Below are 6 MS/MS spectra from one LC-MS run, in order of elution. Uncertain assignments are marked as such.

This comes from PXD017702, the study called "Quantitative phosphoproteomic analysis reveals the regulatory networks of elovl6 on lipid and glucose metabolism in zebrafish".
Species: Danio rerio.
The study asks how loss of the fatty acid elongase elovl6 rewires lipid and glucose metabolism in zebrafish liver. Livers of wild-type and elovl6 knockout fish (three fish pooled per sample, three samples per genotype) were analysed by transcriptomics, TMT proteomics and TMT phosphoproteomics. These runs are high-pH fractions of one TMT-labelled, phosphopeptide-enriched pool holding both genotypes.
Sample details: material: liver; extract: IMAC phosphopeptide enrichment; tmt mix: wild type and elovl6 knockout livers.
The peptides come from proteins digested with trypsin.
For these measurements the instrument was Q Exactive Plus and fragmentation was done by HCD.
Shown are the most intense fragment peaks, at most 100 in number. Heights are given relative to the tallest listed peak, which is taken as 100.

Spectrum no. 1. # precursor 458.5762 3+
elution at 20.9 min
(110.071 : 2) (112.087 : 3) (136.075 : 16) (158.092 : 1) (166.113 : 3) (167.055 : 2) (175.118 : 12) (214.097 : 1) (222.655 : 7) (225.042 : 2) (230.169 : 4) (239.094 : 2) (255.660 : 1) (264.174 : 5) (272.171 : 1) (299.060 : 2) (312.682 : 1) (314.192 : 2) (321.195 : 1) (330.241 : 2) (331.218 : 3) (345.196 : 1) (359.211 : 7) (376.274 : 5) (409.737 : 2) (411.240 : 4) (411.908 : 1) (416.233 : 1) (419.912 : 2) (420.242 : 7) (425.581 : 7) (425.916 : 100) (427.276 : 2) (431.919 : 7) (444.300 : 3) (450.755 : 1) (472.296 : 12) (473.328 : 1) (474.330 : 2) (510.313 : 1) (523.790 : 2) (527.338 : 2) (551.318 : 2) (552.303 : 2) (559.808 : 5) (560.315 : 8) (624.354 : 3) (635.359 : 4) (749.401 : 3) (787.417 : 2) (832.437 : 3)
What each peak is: 175.118 y1 | 331.218 y2 | 166.113 y2²⁺ | 444.300 y3 | 222.655 y3²⁺ | 359.211 b1 | 472.296 b2 | 635.359 b3 | 749.401 b4 | 158.092 y1-NH3 | 314.192 y2-NH3 | 427.276 y3-NH3 | 527.338 y4-H3PO4 | 264.174 y4-H3PO4²⁺ | 321.195 y5-H3PO4²⁺ | 832.437 b5-H3PO4 | 551.318 b7-H3PO4²⁺ | 425.916 prec-H3PO4³⁺ | 112.087 Imm-R-NH3 | 136.075 Imm-Y | 230.169 intact tag
Peptide call: [TMT6plex]-EIYNT[Phospho]IRR (confidence 99%)
Formula: C54[13C]4H98N16[15N]O19P | Theoretical neutral mass: 1372.7067 Da | Precursor mass error: +0.0 ppm | Backbone bonds with an ion: 7 of 7

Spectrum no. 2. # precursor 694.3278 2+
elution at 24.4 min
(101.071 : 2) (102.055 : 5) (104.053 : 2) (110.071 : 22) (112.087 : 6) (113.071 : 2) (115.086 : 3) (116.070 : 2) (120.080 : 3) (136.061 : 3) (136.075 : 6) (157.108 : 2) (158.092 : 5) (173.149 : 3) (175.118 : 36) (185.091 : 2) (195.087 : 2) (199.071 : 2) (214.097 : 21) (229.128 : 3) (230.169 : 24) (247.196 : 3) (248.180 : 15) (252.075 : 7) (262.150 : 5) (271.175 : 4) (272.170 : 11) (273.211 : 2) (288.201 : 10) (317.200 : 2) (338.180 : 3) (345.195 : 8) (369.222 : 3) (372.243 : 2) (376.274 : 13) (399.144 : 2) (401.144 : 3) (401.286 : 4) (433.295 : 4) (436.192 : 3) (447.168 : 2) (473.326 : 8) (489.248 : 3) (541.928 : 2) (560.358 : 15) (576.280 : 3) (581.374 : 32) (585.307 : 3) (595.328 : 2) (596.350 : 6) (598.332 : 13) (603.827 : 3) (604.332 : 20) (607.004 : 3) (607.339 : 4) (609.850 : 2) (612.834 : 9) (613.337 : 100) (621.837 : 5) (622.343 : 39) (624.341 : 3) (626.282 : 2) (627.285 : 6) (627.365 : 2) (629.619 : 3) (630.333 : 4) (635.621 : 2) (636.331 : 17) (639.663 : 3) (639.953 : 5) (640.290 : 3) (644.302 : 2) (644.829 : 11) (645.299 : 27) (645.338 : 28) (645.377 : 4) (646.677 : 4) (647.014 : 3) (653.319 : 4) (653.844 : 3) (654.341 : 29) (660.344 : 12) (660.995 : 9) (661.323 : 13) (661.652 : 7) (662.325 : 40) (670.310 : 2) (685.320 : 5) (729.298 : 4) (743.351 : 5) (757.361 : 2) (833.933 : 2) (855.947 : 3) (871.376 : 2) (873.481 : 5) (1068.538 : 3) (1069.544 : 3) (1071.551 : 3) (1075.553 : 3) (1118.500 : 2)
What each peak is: 175.118 y1 | 288.201 y2 | 401.286 y3 | 645.377 y5 | 345.195 b1 | 489.248 b3 | 576.280 b4 | 157.108 y1-H2O | 158.092 y1-NH3 | 271.175 y2-NH3 | 581.374 y5-CH4SO | 645.299 b5-H3PO4 | 317.200 a1 | 645.338 prec-H3PO4²⁺ | 662.325 prec-CH4SO²⁺ | 685.320 prec-H2O²⁺ | 104.053 Imm-M | 112.087 Imm-R-NH3 | 230.169 intact tag
Peptide call: [TMT6plex]-DGSSS[Phospho]PM[Oxidation]ILR (confidence 98%)
Formula: C51[13C]4H96N14[15N]O22PS | Theoretical neutral mass: 1386.6417 Da | Precursor mass error: -0.5 ppm | Backbone bonds with an ion: 7 of 9

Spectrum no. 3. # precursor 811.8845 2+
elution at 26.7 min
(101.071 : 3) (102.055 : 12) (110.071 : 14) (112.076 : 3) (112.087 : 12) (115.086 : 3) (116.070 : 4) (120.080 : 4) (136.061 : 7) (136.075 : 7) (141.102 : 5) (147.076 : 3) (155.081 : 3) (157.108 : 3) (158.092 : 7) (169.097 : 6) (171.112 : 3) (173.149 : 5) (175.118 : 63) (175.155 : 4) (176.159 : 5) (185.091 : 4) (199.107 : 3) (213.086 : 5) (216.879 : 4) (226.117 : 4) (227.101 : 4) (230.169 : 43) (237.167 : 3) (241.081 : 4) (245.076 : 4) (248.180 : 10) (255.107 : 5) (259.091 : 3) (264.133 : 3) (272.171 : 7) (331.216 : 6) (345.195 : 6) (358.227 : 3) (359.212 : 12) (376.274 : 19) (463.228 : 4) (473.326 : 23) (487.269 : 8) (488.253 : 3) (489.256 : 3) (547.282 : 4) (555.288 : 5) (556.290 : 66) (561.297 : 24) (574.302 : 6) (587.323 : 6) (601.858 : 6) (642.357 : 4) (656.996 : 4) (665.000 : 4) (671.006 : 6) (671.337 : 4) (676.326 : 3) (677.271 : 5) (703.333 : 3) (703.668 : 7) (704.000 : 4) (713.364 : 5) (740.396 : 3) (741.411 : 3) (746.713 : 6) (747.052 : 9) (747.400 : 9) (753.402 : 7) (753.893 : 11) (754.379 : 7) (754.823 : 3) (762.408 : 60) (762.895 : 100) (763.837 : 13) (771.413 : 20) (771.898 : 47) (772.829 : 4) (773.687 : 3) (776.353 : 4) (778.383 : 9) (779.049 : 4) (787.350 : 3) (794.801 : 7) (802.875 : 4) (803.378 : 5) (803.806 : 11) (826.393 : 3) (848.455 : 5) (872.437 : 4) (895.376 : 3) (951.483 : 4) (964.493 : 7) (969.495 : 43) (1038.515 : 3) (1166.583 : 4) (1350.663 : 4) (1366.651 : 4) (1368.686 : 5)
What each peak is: 175.118 y1 | 561.297 y5 | 676.326 y6 | 872.437 y8 | 969.495 y9 | 359.212 b1 | 487.269 b2 | 157.108 y1-H2O | 158.092 y1-NH3 | 951.483 y9-H2O | 1038.515 y10-H3PO4 | 1166.583 y11-H3PO4 | 556.290 b3-H3PO4 | 964.493 b7-H3PO4 | 1350.663 b11-H3PO4 | 331.216 a1 | 762.895 prec-H3PO4²⁺ | 802.875 prec-H2O²⁺ | 101.071 Imm-Q | 102.055 Imm-E | 112.087 Imm-R-NH3 | 230.169 intact tag | 803.378 prec-H2O²⁺ iso1
Peptide call: [TMT6plex]-EQS[Phospho]PPVDSIADR (confidence 99%)
Formula: C62[13C]4H109N17[15N]O27P | Theoretical neutral mass: 1621.7552 Da | Precursor mass error: -0.4 ppm | Backbone bonds with an ion: 7 of 11

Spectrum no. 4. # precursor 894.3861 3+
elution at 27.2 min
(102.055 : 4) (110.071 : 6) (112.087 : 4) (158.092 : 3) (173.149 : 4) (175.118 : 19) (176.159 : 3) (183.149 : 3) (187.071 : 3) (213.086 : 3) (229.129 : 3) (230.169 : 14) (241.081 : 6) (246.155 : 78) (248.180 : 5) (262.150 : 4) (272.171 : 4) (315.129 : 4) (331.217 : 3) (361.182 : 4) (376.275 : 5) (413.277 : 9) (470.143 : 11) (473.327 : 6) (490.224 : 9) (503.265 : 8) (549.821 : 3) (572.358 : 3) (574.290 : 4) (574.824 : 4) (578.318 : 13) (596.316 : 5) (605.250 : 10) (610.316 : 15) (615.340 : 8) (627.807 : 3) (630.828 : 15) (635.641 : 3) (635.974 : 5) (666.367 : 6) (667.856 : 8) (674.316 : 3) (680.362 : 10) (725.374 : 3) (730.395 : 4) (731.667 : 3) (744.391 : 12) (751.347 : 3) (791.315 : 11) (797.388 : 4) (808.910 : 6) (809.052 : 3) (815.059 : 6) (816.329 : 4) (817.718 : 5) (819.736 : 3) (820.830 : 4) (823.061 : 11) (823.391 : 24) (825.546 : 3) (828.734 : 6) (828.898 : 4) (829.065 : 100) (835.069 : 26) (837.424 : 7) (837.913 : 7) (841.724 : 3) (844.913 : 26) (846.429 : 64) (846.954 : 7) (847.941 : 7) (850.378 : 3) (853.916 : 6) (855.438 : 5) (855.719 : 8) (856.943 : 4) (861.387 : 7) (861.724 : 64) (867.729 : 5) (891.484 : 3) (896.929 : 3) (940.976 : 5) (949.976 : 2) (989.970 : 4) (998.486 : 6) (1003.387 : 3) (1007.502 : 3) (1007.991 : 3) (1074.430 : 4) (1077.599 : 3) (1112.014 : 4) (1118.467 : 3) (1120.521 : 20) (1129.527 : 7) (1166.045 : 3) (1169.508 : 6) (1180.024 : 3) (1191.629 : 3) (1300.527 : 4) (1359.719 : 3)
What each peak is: 175.118 y1 | 246.155 y2 | 361.182 y3 | 490.224 y4 | 605.250 y5 | 791.315 y7 | 1003.387 y9 | 1074.430 y10 | 1300.527 y12 | 331.217 b1 | 158.092 y1-NH3 | 229.129 y2-NH3 | 896.929 b14-H3PO4²⁺ | 989.970 b16-H3PO4²⁺ | 1169.508 b19-H3PO4²⁺ | 861.724 prec-H3PO4³⁺ | 102.055 Imm-E | 112.087 Imm-R-NH3 | 230.169 intact tag
Peptide call: [TMT6plex]-TFS[Phospho]RGSLRS[Phospho]PEAPDADDEDAR (confidence 50%); alternatively [TMT6plex]-TFSRGS[Phospho]LRS[Phospho]PEAPDADDEDAR (confidence 35%); alternatively [TMT6plex]-TFS[Phospho]RGS[Phospho]LRSPEAPDADDEDAR (confidence 10%)

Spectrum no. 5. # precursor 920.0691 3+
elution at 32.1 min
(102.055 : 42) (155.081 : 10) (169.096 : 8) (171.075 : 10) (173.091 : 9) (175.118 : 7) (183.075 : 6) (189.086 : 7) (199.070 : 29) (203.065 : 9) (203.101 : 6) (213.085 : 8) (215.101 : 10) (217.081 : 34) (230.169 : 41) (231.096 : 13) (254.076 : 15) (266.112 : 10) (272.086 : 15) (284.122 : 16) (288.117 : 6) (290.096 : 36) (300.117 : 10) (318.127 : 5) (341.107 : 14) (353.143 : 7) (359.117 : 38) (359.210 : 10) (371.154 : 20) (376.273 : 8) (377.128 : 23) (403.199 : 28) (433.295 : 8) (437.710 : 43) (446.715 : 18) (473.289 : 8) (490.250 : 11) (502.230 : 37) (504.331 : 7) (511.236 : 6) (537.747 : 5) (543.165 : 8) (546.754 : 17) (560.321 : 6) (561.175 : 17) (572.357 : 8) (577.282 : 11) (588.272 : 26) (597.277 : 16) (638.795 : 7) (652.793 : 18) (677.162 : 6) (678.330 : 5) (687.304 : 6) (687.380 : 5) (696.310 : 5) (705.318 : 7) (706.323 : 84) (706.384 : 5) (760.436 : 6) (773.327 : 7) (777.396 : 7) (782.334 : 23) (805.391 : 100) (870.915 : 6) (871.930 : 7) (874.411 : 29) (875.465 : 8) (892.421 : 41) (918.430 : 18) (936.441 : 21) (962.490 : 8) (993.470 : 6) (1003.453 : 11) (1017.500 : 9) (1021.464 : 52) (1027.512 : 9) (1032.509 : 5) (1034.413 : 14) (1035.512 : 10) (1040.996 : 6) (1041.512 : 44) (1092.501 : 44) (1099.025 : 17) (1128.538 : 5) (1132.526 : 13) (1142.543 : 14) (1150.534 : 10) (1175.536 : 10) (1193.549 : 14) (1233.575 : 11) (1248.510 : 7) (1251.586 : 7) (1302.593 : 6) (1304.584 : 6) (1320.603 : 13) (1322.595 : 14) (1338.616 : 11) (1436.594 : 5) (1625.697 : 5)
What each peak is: 677.162 y6 | 1034.413 y7 | 1248.510 y9 | 1436.594 y11 | 359.210 b1 | 490.250 b2 | 577.282 b3 | 706.323 b4 | 805.391 b5 | 892.421 b6 | 1021.464 b7 | 1092.501 b8 | 1193.549 b9 | 1322.595 b10 | 1625.697 b13 | 1041.512 b15²⁺ | 1099.025 b16²⁺ | 1142.543 b17²⁺ | 203.065 y2-H2O | 290.096 y3-H3PO4 | 377.128 y4-H3PO4 | 936.441 y7-H3PO4 | 1035.512 y8-H3PO4 | 1150.534 y9-H3PO4 | 1251.586 y10-H3PO4 | 1338.616 y11-H3PO4 | 874.411 b6-H2O | 1003.453 b7-H2O | 1175.536 b9-H2O | 1304.584 b10-H2O | 1032.509 b15-H2O²⁺ | 678.330 a4 | 777.396 a5 | 993.470 a7 | 155.081 int. AT-H2O | 171.075 int. ST-H2O | 173.091 int. AT | 189.086 int. ST | 199.070 int. SE-H2O | 203.101 int. TE-CO | 213.085 int. TE-H2O | 215.101 int. DV | 217.081 int. SE | 231.096 int. TE | 288.117 int. SEA | 300.117 int. TES-H2O | 318.127 int. TES | 473.289 int. K[TMT6plex]D | 560.321 int. K[TMT6plex]DS | 572.357 int. DVK[TMT6plex] | 687.380 int. DVK[TMT6plex]D | 102.055 Imm-E | 230.169 intact tag
Peptide call: [TMT6plex]-EMSEVSEATESTDVK[TMT6plex]DSSS[Phospho]DS (confidence 85%); alternatively [TMT6plex]-EMSEVSEATESTDVK[TMT6plex]DSSSDS[Phospho] (confidence 10%); alternatively [TMT6plex]-EMSEVSEATESTDVK[TMT6plex]DSS[Phospho]SDS (confidence 5%)
Formula: C101[13C]8H179N24[15N]2O52PS | Theoretical neutral mass: 2757.1829 Da | Precursor mass error: +0.9 ppm | Backbone bonds with an ion: 16 of 20

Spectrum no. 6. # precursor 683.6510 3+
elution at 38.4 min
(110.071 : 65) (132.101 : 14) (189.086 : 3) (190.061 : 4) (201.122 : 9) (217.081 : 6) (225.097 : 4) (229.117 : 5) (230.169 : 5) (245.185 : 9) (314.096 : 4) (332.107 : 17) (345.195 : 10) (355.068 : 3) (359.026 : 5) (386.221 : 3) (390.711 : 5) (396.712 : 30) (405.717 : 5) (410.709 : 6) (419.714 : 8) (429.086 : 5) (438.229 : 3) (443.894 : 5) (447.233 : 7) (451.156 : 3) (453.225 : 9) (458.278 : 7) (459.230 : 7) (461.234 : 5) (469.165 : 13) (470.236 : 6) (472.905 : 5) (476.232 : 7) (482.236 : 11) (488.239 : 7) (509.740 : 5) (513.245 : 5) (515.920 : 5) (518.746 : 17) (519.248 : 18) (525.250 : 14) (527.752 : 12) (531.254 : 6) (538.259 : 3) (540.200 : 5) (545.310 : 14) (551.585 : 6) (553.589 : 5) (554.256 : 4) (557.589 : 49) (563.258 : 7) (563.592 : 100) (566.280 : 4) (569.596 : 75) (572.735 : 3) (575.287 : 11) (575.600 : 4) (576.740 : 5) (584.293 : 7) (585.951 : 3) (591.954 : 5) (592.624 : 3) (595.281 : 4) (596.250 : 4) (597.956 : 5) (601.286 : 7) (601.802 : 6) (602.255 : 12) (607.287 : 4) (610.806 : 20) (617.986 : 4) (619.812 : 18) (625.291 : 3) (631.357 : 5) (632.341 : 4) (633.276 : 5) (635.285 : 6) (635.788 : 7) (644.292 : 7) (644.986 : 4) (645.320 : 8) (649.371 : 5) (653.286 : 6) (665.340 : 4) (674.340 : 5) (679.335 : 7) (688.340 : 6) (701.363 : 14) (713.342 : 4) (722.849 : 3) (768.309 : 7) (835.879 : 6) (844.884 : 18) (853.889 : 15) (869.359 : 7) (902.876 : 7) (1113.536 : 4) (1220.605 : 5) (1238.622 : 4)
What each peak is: 132.101 y1 | 245.185 y2 | 713.342 y6 | 1113.536 y10 | 345.195 b1 | 458.278 b2 | 545.310 b3 | 632.341 b4 | 576.740 b8²⁺ | 633.276 b9²⁺ | 902.876 b14²⁺ | 701.363 b5-H3PO4 | 419.714 b6-H3PO4²⁺ | 470.236 b7-H3PO4²⁺ | 527.752 b8-H3PO4²⁺ | 584.293 b9-H3PO4²⁺ | 1238.622 b10-H3PO4 | 619.812 b10-H3PO4²⁺ | 688.340 b11-H3PO4²⁺ | 853.889 b14-H3PO4²⁺ | 314.096 int. SED-H2O | 332.107 int. SED | 469.165 int. HSED | 110.071 Imm-H | 230.169 intact tag
Peptide call: [TMT6plex]-DLSSS[Phospho]HTDLAHSEDLL (confidence 95%)
Formula: C80[13C]4H135N21[15N]O35P | Theoretical neutral mass: 2047.9302 Da | Precursor mass error: +0.5 ppm | Backbone bonds with an ion: 10 of 15